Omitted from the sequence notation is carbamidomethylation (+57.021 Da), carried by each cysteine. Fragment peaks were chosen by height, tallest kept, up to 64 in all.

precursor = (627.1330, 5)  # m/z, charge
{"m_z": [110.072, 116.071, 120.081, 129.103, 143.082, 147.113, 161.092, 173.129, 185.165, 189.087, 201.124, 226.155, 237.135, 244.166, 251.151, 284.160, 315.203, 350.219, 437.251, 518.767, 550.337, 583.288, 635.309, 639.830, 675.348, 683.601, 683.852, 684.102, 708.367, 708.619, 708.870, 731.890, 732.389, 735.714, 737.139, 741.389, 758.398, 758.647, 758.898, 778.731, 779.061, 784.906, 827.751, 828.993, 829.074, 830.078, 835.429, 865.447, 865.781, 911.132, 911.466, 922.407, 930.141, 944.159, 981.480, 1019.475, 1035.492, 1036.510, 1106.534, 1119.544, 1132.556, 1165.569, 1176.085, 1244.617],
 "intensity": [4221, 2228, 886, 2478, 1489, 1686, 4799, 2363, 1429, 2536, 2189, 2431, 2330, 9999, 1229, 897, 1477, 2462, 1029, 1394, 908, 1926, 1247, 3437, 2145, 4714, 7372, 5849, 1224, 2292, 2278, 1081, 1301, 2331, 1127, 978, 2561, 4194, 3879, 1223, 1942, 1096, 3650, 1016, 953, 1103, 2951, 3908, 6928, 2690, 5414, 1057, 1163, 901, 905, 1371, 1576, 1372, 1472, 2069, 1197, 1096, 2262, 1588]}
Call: TSIVHLFEWRWVDIALECERYLAPK
Confidence: 99%
Formula: C146H219N37O38S; Monoisotopic mass: 3130.6062 Da; Precursor mass error: +7.1 ppm; Cleavages seen: 15 of 24; Order taken from the database: T1-S2, W9-D13, C18-L22
What each peak is: 147.11 (y1 +K), 244.17 (y2 +P), 315.20 (y3 +A), 518.77 (y8^2), 1165.57 (y9 +E), 583.29 (y9^2), 639.83 (y10^2 +L), 675.35 (y11^2 +A), 731.89 (y12^2 +I), 735.71 (y17^3), 778.73 (y18^3 +E), 827.75 (y19^3 +F), 865.45 (y20^3 +L), 911.13 (y21^3 +H), 944.16 (y22^3 +V), 189.09 (b2 +TS), 835.43 (b13^2), 129.10 (y1-H2O), 226.16 (y2-H2O), 284.16 (b3-H2O), 161.09 (a2), 350.22 (internal IVH), 437.25 (internal SIVH), 110.07 (imm H), 120.08 (imm F), 732.39 (y12^2 13C), 779.06 (y18^3 13C), 865.78 (y20^3 13C), 911.47 (y21^3 13C)

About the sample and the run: Sample: Homo sapiens. Recorded for this sample: material: stimulated saliva; extract: LysC and trypsin digest; method: nano-LC C18 reversed phase, Q Exactive HF, top12 DDA HCD. The protease used was trypsin. Fragmentation was done with HCD.